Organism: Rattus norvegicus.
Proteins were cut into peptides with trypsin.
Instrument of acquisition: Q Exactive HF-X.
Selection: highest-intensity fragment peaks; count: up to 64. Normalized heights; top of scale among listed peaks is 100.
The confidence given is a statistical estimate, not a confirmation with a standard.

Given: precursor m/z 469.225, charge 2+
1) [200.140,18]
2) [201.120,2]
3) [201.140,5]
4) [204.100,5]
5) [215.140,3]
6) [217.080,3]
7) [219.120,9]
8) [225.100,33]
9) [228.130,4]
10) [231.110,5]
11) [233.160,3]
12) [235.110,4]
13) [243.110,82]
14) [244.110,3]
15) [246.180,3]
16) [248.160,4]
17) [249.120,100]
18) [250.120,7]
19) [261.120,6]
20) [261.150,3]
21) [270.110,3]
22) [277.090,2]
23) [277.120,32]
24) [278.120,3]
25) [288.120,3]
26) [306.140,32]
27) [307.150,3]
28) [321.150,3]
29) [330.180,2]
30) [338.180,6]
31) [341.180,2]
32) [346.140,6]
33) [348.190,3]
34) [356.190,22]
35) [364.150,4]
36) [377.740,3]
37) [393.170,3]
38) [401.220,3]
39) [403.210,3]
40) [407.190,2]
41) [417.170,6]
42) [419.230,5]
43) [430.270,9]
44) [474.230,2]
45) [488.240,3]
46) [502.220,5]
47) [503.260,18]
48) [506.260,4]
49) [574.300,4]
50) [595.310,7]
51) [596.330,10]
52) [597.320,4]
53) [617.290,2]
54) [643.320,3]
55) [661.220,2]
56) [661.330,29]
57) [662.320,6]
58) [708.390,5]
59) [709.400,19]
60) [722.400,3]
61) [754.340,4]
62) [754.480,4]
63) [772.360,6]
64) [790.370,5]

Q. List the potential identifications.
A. FESAFLSH
Confidence in the match: 0.99

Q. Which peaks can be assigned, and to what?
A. y2 (243.110), y3 (356.190), y4 (503.260), y5 (574.300), y6 (661.330), y7 (790.370), b2 (277.120), b3 (364.150), y2-H2O (225.100), y3-H2O (338.180), y6-H2O (643.320), y7-H2O (772.360), b3-H2O (346.140), b4-H2O (417.170), a2 (249.120), internal-ES (217.080), internal-ESA-H2O (270.110), internal-ESA (288.120), internal-FLS-H2O (330.180), internal-FLS (348.190), internal-SAFL (419.230)

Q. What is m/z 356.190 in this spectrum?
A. It is y3 at m/z 356.190: the last 3 residues (LSH), charge 1+.

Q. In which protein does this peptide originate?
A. ATP synthase F(1) complex subunit alpha, mitochondrial (Atp5f1a, P15999), residues 507 to 514 (other genes whose proteins hold it: 1).